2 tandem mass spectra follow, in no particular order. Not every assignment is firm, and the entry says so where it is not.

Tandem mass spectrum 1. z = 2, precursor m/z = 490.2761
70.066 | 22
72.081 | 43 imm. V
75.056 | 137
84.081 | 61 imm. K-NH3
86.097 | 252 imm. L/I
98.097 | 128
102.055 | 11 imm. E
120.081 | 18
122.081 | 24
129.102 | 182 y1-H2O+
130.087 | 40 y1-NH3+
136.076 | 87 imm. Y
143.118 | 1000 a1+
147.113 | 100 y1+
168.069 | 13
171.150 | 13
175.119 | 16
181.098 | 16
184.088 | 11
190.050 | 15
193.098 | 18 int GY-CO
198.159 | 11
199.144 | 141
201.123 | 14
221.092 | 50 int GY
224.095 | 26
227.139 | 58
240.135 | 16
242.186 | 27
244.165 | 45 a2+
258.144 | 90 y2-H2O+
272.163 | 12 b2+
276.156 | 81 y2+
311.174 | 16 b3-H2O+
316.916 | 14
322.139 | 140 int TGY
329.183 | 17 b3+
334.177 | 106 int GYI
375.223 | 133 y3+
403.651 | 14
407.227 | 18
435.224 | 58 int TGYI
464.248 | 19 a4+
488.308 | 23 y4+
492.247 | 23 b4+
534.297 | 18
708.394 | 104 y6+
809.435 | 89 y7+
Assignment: (+57.02)-LTGYIVEK (0.30); or (+57.02)-ITGYLVEK (0.30); or (+57.02)-ITGYIVEK (0.30)
Leucine and isoleucine cannot be told apart here.

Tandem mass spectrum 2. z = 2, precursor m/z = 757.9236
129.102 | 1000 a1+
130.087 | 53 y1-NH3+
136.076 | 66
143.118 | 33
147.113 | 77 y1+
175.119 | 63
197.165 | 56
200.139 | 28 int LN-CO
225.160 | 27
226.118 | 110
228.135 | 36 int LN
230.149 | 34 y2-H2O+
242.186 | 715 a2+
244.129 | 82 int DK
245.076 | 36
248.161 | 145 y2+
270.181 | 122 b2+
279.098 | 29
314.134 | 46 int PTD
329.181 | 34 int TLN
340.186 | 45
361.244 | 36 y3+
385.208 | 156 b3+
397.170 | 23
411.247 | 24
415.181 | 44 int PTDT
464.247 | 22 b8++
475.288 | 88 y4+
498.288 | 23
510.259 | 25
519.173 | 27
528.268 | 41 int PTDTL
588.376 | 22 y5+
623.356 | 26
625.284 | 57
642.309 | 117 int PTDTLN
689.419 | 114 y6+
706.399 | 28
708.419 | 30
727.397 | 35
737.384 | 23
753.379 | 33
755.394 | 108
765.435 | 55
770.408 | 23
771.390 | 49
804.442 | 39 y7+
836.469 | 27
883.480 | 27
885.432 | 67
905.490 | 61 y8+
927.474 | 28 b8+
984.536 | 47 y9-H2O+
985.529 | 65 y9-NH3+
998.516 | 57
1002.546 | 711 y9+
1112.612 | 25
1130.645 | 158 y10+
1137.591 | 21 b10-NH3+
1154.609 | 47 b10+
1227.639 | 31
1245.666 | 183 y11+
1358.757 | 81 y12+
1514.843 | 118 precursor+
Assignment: (+57.02)-VIDKPTDTLNITK (0.85)

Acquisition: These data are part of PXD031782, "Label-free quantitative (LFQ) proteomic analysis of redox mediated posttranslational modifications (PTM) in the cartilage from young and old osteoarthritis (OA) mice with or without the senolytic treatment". The sample material stems from Mus musculus. Digestion: trypsin. The instrument used was Q Exactive HF.